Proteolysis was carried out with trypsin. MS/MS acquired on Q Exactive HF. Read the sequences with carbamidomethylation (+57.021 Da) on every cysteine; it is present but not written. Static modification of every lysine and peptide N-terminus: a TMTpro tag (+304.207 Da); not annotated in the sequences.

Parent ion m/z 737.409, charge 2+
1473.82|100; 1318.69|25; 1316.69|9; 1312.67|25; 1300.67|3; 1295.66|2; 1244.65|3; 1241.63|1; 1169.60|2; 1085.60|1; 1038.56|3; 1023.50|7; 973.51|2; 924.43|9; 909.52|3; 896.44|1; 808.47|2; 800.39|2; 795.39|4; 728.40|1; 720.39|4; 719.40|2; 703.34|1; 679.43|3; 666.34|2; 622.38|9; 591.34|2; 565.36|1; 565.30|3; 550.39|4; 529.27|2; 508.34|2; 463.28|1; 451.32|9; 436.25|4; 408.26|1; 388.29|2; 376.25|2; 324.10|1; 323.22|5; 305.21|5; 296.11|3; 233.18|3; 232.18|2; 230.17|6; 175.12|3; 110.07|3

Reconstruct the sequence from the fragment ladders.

The neutral mass calculated from the precursor m/z 737.409 and charge 2+ is 1472.803 Da.

y series from the C-terminal end, starting value H2O + H+ (19.018):
y1 451.32: +432.30 = K(+304.21)
y2 550.39: +99.07 = V
y3 679.43: +129.04 = E
y4 808.47: +129.04 = E
y5 909.52: +101.05 = T
y6 1038.56: +129.04 = E
The gap from the last y ion to the whole peptide (MH+) is 435.25, which corresponds to M with the terminal +304.21

b ladder as read from the N-terminus, with a proton (1.007) as the base:
b1 436.25: +435.24 = M with the terminal +304.21
b2 565.30: +129.05 = E
b3 666.34: +101.04 = T
b4 795.39: +129.05 = E
b5 924.43: +129.04 = E
b6 1023.50: +99.07 = V
From the last b ion to the whole peptide (MH+ - H2O): 432.30 = K(+304.21)

We match the spectrum to METEEVK, calculated mass 1472.804 Da.

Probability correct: 0.99
Peak labels: 305.21 -> whole tag | 408.26 -> a1 | 436.25 -> b1 | 451.32 -> y1 | 550.39 -> y2 | 565.30 -> b2 | 666.34 -> b3 | 679.43 -> y3 | 728.40 -> precursor-H2O++ | 795.39 -> b4 | 808.47 -> y4 | 896.44 -> a5 | 909.52 -> y5 | 924.43 -> b5 | 1023.50 -> b6 | 1038.56 -> y6 | 1473.82 -> precursor